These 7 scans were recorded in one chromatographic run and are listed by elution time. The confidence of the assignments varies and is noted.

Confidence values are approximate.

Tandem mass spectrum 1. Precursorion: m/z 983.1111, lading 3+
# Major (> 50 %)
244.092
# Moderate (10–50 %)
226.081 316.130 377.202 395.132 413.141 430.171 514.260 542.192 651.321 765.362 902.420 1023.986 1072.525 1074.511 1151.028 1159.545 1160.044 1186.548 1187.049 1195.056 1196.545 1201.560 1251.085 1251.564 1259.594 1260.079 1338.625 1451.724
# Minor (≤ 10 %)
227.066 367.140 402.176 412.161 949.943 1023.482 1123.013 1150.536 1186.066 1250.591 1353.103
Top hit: (ac)-SNWEAGNTFTC(cam)SVLHEGLHNHHTEK (good)
Mods: acetylation on the N-terminus and carbamidomethylation on C11; Explained intensity: 76%; Cleavages seen: 14 of 24; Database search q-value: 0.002; Precursor neutral mass: 2946.311 Da
Fragment ions:
mz,ion
226.08,b(2)-H2O
227.07,b(2)-NH3
244.09,b(2)
316.13,int WE
377.20,y(3)
402.18,a(3)
412.16,b(3)-H2O
413.14,b(3)-NH3
430.17,b(3)
514.26,y(4)
542.19,b(4)-NH3
651.32,y(5)
765.36,y(6)
902.42,y(7)
949.94,y(16)²⁺
1023.48,y(17)²⁺
1023.99,y(17)²⁺ M+1
1072.53,y(9)
1150.54,y(20)-H2O²⁺
1151.03,y(20)-NH3²⁺
1159.55,y(20)²⁺
1160.04,y(20)²⁺ M+1
1186.55,y(21)-NH3²⁺
1187.05,y(21)-NH3²⁺ M+1
1195.06,y(21)²⁺
1201.56,y(10)
1338.63,y(11)

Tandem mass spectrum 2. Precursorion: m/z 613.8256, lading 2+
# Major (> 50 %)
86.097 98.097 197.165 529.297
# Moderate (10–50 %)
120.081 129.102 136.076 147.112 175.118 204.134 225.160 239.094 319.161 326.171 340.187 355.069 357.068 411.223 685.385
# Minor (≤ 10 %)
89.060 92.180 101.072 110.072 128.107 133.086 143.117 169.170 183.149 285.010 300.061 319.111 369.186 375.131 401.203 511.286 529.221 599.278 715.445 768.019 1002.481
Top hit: (+26)-VVDAMGVPIDGK (good)
Mods: an acetaldehyde adduct on the N-terminus; Explained intensity: 75%; Cleavages seen: 9 of 11; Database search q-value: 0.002; Precursor neutral mass: 1225.637 Da
Fragment ions:
mz,ion
86.10,imm(L/I)
98.10,a(1)
129.10,y(1)-H2O
147.11,y(1)
197.17,a(2)
204.13,y(2)
225.16,b(2)
319.16,y(3)
326.17,int PID
340.19,b(3)
375.13,int DAMG
411.22,b(4)
511.29,y(5)-H2O
529.30,y(5)
599.28,b(6)
685.39,y(7)
1002.48,y(10)

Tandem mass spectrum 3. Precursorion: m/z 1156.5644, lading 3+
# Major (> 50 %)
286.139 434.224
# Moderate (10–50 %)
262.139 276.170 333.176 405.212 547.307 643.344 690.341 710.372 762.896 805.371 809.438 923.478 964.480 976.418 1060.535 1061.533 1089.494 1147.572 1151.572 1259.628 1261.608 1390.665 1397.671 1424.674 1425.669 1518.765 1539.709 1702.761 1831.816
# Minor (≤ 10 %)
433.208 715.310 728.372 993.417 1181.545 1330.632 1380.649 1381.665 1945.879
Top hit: MDPSFETPNKPPPTVLNSLTWATHMGVSANAR with an M+1 precursor (speculative); alternatively LALIYEYMANGDLDEHMSGKRGGSILNWGTR (speculative); alternatively MDPSFETPNKPPPTVLN(deam)SLTWATHMGVSANAR (speculative)
Precursor neutral mass: 3466.671 Da (M+1 peak)
Fragment ions, assuming the first:
mz,ion
964.48,y(18)²⁺
1151.57,y(22)-H2O²⁺
1425.67,b(26)²⁺
1518.77,y(28)²⁺
1539.71,b(14)

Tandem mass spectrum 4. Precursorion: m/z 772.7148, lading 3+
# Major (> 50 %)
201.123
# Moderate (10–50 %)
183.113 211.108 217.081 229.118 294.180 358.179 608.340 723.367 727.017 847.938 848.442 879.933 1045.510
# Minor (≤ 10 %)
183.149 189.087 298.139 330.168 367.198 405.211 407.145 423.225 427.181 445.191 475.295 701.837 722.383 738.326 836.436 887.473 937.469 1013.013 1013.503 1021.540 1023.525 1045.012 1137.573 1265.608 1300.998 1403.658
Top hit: (ac)-SVSELPIM(ox)HQDWLNGKEFK (speculative)
Precursor neutral mass: 2315.123 Da
Fragment ions:
mz,ion
189.09,int SE-CO
201.12,a(2)
211.11,b(2)-H2O
217.08,int SE
229.12,b(2)
294.18,y(2)
298.14,b(3)-H2O
330.17,int SEL
358.18,int PIM(ox)
405.21,y(3)-H2O
423.23,y(3)
427.18,b(4)-H2O
445.19,b(4)
608.34,y(5)
722.38,y(6)
738.33,int PIM(ox)HQD
847.94,y(14)-CH4SO²⁺
879.93,y(14)²⁺
1021.54,y(8)

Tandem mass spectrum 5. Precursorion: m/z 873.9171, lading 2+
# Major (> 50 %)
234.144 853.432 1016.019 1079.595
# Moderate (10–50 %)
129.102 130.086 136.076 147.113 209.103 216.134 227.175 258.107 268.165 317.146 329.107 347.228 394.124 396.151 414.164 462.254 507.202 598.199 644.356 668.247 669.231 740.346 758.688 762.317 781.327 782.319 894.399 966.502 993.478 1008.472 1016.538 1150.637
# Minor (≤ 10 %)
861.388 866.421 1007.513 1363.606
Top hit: (ac)-DNGMHALIIYDDLSK (good)
Mods: acetylation on the N-terminus; Explained intensity: 67%; Cleavages seen: 11 of 14; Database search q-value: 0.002; Precursor neutral mass: 1745.820 Da
Fragment ions:
mz,ion
129.10,y(1)-H2O
130.09,y(1)-NH3
136.08,imm(Y)
147.11,y(1)
209.10,int HA
216.13,y(2)-H2O
227.18,int LI
234.14,y(2)
329.11,b(3)
347.23,y(3)
394.12,int YDD
462.25,y(4)
644.36,y(11)²⁺
668.25,b(6)
740.35,y(6)
781.33,b(7)
853.43,y(7)
866.42,a(8)
894.40,b(8)
966.50,y(8)
1007.51,b(9)
1079.60,y(9)
1150.64,y(10)

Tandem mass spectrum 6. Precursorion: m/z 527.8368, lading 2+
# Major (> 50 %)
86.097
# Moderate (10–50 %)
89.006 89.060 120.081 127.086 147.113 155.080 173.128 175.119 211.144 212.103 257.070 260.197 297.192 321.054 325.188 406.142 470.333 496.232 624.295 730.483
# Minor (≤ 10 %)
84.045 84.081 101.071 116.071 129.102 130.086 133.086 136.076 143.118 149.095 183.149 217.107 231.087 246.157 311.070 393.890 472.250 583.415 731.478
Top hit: (+26)-AGGIFLPIIK (good)
Mods: an acetaldehyde adduct on the N-terminus; Explained intensity: 61%; Cleavages seen: 7 of 9; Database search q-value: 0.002; Precursor neutral mass: 1053.659 Da
Fragment ions:
mz,ion
84.08,imm(K-NH3)
86.10,imm(L/I)
120.08,imm(F)
127.09,a(2)
129.10,y(1)-H2O
130.09,y(1)-NH3
147.11,y(1)
155.08,b(2)
183.15,int LP-CO
211.14,int LP
212.10,b(3)
260.20,y(2)
297.19,a(4)
325.19,b(4)
470.33,y(4)
472.25,b(5)
583.42,y(5)
730.48,y(6)

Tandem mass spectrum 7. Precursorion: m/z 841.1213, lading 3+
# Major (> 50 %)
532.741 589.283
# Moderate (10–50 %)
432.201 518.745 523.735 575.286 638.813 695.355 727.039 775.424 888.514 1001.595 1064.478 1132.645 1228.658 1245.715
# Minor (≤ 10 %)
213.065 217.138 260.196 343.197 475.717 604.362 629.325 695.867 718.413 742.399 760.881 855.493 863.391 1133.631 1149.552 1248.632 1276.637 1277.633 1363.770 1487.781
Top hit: (+26)-ELRDHADSNIVIMLIGNKTDLK (fair)
Precursor neutral mass: 2520.342 Da
Fragment ions:
mz,ion
260.20,y(2)
432.20,b(7)²⁺
475.72,b(8)²⁺
523.74,b(9)-H2O²⁺
532.74,b(9)²⁺
589.28,b(10)²⁺
604.36,y(5)
638.81,b(11)²⁺
695.36,b(12)²⁺
718.41,y(6)
760.88,b(13)²⁺
775.42,y(7)
863.39,b(7)
888.51,y(8)
1001.60,y(9)
1064.48,b(9)
1132.65,y(10)
1245.72,y(11)
1248.63,a(11)
1276.64,b(11)
1277.63,b(11) M+1

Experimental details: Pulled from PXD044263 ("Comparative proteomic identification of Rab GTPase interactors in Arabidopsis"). Source species: Arabidopsis thaliana. The study sought candidate interactors of post-Golgi Rab GTPases in Arabidopsis roots. GFP-tagged RAB-A5c, RAB-A2a and RAB-G3f were pulled down with anti-GFP beads from crosslinked microsomes, with untagged wild-type Col-0 plants as control, about three replicates per line. Interactor lists were ranked by comparing the proteomes. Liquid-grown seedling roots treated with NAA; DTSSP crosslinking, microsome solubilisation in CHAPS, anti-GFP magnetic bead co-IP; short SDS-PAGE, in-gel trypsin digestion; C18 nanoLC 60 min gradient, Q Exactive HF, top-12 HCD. Experimental condition: strain: Col-0; material: roots; treatment: naphthyl acetic acid; dose: 5 µM; time: 3 days after treatment (17 days growth); medium: 0.3x Murashige and Skoog, 1% sucrose, liquid; extract: anti-GFP co-immunoprecipitation of crosslinked microsomes. Protease used: trypsin.